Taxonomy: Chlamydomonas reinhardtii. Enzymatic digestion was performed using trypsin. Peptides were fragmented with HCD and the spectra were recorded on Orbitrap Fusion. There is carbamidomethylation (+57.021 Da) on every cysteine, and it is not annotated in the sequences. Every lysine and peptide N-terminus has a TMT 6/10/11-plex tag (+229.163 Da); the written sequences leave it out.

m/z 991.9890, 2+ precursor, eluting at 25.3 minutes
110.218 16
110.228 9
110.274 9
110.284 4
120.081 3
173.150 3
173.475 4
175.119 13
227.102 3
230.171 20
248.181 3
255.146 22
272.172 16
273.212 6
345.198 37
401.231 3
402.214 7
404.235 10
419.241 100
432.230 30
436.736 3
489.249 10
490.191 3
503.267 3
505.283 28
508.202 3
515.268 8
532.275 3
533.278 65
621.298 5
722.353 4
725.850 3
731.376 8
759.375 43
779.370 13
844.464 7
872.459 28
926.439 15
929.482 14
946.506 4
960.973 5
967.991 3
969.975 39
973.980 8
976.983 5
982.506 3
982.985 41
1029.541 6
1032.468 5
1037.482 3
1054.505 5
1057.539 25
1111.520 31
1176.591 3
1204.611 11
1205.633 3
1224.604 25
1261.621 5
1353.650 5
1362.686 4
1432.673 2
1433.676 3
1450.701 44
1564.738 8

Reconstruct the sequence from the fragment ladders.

The neutral mass calculated from the precursor m/z 991.9890 and charge 2+ is 1981.963 Da.

y series, C-terminal end first, starting from the mass of water plus a proton (19.018):
y1 175.119: +156.101 = R
y2 272.172: +97.053 = P
y3 419.241: +147.069 = F
y5 621.298: +202.057 = maybe D + S; order not shown
y6 722.353: +101.055 = T
y7 779.370: +57.017 = G
y8 926.439: +147.069 = F
y9 1054.505: +128.066 = Q
y10 1111.520: +57.015 = G
y11 1224.604: +113.084 = L/I
y12 1353.650: +129.046 = E
y13 1450.701: +97.051 = P
Remaining mass between the last y ion and MH+: 532.27 = a gap that this step does not resolve

Starting from a proton (1.007), the b series reads from the N-terminus:
b1 345.198: +344.191 = D with the terminal +229.16
b2 432.230: +87.032 = S
b3 533.278: +101.048 = T
b5 759.375: +226.097 = maybe E + P; order not shown
b6 872.459: +113.084 = L/I
b7 929.482: +57.023 = G
b8 1057.539: +128.057 = Q
b9 1204.611: +147.072 = F
b10 1261.621: +57.010 = G
b11 1362.686: +101.065 = T
b13 1564.738: +202.052 = maybe D + S; order not shown
From the final b ion to the full peptide (MH+, water subtracted): 400.22 = a gap that this step does not resolve

What the steps support is DSTPELGQFGT<gap 202.052>FPR; they leave the rest open. Each L may be isoleucine.

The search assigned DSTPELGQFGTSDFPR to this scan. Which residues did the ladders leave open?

202.052 = SD (calculated 202.059)
The whole peptide comes to 1981.958 Da, against 1981.963 measured.

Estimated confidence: 0.99
Identified fragments:
175.119	y1
272.172	y2
419.241	y3
621.298	y5
722.353	y6
779.370	y7
926.439	y8
1054.505	y9
1111.520	y10
1224.604	y11
1353.650	y12
1450.701	y13
725.850	y13^2+
345.198	b1
432.230	b2
533.278	b3
759.375	b5
872.459	b6
929.482	b7
1057.539	b8
1204.611	b9
1261.621	b10
1362.686	b11
1564.738	b13
255.146	y2-NH3
401.231	y3-H2O
402.214	y3-NH3
1433.676	y13-NH3
515.268	b3-H2O
1432.673	b12-NH3
404.235	a2
505.283	a3
731.376	a5
844.464	a6
1029.541	a8
982.985	parent-H2O^2+
227.102	internal PE
120.081	immonium F
230.171	intact tag